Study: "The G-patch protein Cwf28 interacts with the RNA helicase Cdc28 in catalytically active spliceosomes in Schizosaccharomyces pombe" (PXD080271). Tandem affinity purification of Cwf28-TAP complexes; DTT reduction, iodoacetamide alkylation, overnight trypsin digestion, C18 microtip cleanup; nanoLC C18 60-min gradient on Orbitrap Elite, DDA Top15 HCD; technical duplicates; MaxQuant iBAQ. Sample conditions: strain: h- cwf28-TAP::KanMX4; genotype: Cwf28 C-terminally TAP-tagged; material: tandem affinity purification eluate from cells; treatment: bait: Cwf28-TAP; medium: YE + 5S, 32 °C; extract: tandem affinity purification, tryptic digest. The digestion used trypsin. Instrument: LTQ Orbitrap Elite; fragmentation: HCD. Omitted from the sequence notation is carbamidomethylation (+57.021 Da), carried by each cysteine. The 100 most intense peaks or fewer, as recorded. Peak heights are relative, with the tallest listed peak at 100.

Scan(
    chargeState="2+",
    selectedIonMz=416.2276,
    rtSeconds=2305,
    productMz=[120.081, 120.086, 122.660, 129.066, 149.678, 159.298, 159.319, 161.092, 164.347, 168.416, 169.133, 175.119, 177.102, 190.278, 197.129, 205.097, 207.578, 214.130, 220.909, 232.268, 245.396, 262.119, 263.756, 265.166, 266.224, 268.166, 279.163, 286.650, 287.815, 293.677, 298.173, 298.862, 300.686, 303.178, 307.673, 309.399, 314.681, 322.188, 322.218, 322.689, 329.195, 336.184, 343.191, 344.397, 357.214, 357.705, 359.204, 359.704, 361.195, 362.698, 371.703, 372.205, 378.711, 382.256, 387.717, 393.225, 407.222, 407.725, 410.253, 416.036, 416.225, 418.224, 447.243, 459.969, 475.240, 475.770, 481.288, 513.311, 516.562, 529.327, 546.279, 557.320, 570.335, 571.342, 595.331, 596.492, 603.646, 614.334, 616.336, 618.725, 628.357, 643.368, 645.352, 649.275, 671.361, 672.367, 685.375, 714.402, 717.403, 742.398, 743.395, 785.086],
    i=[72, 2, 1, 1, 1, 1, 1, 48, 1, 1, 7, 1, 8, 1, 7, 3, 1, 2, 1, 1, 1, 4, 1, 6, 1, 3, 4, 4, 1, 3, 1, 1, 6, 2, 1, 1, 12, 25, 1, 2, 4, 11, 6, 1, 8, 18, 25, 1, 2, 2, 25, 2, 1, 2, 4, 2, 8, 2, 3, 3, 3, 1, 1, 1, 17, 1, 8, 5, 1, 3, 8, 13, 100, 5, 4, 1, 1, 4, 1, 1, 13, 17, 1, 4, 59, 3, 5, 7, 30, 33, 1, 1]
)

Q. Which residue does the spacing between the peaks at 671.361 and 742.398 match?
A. The residue mass of alanine (A) is 71.037, which matches the gap of 71.037.

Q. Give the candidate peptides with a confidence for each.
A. GGFGRPVAA - 0.99

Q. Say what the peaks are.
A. 161.092 is y2; 357.214 is y4; 513.311 is y5; 570.335 is y6; 717.403 is y7; 359.204 is y7++; 387.717 is y8++; 262.119 is b3; 475.240 is b5; 286.650 is b6++; 671.361 is b7; 336.184 is b7++; 742.398 is b8; 371.703 is b8++; 362.698 is b8-H2O++; 447.243 is a5; 643.368 is a7; 714.402 is a8; 407.222 is parent-H2O++; 416.225 is parent++; 169.133 is int. PV-CO; 177.102 is int. GF-CO; 197.129 is int. PV; 205.097 is int. GF; 214.130 is int. GR; 268.166 is int. PVA; 361.195 is int. FGR; 410.253 is int. GRPV; 120.081 is F immonium; 359.704 is y7++ M+1; 372.205 is b8++ M+1; 407.725 is parent-H2O++ M+1; 571.342 is y6 M+1; 672.367 is b7 M+1; 743.395 is b8 M+1

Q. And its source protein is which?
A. Small ribosomal subunit protein eS10B (rps1002, O13614), residues 139 to 147.